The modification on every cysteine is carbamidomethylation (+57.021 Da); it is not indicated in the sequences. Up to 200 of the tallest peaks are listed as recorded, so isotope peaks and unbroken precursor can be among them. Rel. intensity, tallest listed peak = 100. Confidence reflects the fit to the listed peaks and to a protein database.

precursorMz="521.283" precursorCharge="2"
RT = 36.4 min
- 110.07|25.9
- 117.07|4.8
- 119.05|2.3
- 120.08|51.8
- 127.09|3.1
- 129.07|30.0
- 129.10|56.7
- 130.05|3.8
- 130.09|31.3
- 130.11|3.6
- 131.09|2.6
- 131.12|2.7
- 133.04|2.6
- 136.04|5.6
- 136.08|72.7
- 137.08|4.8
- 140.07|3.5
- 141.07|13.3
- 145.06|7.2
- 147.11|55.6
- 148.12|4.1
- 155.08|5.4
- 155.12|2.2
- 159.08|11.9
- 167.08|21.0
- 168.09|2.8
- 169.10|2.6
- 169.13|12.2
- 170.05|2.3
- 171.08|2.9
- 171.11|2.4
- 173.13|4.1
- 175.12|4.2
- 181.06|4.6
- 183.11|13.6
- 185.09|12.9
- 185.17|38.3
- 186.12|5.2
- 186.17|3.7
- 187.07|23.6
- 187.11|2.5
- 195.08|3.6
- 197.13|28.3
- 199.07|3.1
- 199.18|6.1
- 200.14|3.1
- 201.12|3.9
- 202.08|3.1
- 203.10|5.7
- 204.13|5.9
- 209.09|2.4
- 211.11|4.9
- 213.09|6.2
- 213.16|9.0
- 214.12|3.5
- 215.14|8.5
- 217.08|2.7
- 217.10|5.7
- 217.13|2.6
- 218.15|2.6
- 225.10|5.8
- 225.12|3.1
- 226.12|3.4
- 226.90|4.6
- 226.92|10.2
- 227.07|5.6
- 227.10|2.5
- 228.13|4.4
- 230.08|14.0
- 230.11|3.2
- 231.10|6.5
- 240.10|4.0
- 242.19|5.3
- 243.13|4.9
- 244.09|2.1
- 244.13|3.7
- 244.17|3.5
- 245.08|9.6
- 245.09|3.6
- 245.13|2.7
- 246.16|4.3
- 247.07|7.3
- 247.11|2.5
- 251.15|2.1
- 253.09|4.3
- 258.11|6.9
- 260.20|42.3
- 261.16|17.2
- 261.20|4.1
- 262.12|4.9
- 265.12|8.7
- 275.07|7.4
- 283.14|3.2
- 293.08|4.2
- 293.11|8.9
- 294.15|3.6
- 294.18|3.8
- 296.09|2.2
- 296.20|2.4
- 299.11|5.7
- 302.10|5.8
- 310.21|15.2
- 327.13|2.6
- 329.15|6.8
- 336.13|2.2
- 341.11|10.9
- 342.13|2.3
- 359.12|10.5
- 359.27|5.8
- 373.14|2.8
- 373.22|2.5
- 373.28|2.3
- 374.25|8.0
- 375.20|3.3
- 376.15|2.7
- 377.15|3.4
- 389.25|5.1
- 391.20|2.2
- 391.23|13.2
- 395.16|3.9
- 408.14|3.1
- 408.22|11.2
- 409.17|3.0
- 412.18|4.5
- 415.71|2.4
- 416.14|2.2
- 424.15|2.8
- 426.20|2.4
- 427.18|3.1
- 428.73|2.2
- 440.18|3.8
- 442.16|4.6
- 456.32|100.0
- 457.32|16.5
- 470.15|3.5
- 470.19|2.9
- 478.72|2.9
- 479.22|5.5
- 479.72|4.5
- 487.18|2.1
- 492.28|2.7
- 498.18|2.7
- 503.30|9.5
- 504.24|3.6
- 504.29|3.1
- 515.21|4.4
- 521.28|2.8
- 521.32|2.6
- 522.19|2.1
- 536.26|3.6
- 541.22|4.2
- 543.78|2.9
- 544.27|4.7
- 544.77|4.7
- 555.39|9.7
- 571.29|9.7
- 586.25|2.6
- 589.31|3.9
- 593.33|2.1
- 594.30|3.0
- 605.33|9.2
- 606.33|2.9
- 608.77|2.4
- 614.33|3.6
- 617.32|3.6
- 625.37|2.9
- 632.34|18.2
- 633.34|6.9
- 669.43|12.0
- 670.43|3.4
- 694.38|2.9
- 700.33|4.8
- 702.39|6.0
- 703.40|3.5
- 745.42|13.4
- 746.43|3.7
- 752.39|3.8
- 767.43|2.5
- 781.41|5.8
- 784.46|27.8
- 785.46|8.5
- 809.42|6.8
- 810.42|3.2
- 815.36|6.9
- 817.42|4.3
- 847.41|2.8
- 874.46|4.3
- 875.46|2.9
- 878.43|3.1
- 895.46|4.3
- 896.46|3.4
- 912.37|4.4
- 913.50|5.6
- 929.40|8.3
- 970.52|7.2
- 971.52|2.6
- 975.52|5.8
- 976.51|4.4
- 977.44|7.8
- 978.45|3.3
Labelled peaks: y1 147.11, y2 260.20, y3 359.27, y4 456.32, y5 555.39, y6 669.43, y7 784.46, y8 913.50, y9 970.52, b2 129.07, b3 258.11, b4 373.14, b5 487.18, b6 586.25, y1-H2O 129.10, y1-NH3 130.09, y2-H2O 242.19, y7-NH3 767.43, b3-H2O 240.10, b5-NH3 470.15, b9-NH3 878.43, a3 230.11, internal VPV 296.20, internal GQ[Deamidated]D 302.10, internal PVL 310.21, internal DNV 329.15, internal Q[Deamidated]DN 359.12, internal GQ[Deamidated]DN 416.14, internal DNVP 426.20, y1-H2O M+1 130.11, y1-NH3 M+1 131.09, y1 M+1 148.12, y2 M+1 261.20, y4 M+1 457.32, y6 M+1 670.43, y7 M+1 785.46, y9 M+1 971.52
Ranking:
  AGQ[Deamidated]DNVPVLK, probability 99%
Modifications: deamidation on Q3
Formula: C45H76N12O16
Monoisotopic mass: 1040.5502 Da
Cleavages seen: 9 of 9
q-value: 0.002
Precursor neutral mass: 1040.551 Da
Residues whose order the peaks leave open: none

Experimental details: The specimen is from Doryteuthis pealeii. The digestion used trypsin. Instrument used: Orbitrap Exploris 480. Fragmentation used: HCD.